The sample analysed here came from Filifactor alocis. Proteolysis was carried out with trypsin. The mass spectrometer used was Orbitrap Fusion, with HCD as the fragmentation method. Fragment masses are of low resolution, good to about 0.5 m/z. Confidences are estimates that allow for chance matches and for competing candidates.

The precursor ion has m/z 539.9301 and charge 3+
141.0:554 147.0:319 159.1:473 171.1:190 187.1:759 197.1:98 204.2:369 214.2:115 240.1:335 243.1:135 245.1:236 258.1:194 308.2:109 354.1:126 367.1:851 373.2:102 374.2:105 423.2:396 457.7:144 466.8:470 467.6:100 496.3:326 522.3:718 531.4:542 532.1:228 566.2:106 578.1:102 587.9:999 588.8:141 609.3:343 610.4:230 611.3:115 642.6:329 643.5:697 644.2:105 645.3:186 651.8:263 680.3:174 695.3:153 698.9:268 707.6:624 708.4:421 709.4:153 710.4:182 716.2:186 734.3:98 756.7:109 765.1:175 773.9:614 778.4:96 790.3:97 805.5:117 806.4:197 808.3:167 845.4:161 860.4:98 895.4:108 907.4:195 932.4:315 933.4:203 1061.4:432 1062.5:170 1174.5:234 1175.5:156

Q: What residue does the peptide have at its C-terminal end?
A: K, that is, lysine.

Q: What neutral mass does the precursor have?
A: Evaluating 3 × (m/z − 1.00728) gives 1616.768 Da.

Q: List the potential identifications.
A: ADEQIESHVLEYGK
Estimated probability: 0.99
Also possible: none

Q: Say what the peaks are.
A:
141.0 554 ?
147.0 319 y1
159.1 473 a2
171.1 190 ?
187.1 759 b2
197.1 98 ?
204.2 369 y2
214.2 115 ?
240.1 335 ?
243.1 135 ?
245.1 236 ?
258.1 194 ?
308.2 109 ?
354.1 126 ?
367.1 851 y3
373.2 102 ?
374.2 105 ?
423.2 396 y7²⁺
457.7 144 ?
466.8 470 y8²⁺
467.6 100 ?
496.3 326 y4
522.3 718 ?
531.4 542 y9²⁺
532.1 228 ?
566.2 106 ?
578.1 102 ?
587.9 999 y10²⁺
588.8 141 ?
609.3 343 y5
610.4 230 ?
611.3 115 ?
642.6 329 ?
643.5 697 ?
644.2 105 ?
645.3 186 ?
651.8 263 y11²⁺
680.3 174 ?
695.3 153 ?
698.9 268 b12-H2O²⁺
707.6 624 b12²⁺ or y12-H2O²⁺
708.4 421 ?
709.4 153 ?
710.4 182 ?
716.2 186 y12²⁺
734.3 98 ?
756.7 109 ?
765.1 175 ?
773.9 614 y13²⁺
778.4 96 ?
790.3 97 ?
805.5 117 ?
806.4 197 ?
808.3 167 ?
845.4 161 y7
860.4 98 ?
895.4 108 ?
907.4 195 ?
932.4 315 y8
933.4 203 y8 13C
1061.4 432 y9
1062.5 170 y9 13C
1174.5 234 y10
1175.5 156 y10 13C

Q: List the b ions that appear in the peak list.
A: b2.

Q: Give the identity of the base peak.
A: Assignment for m/z 587.9: y10²⁺, i.e. the last 10 residues (IESHVLEYGK), charge 2+.

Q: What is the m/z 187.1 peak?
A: Assignment for m/z 187.1: b2, i.e. the first 2 residues (AD), charge 1+.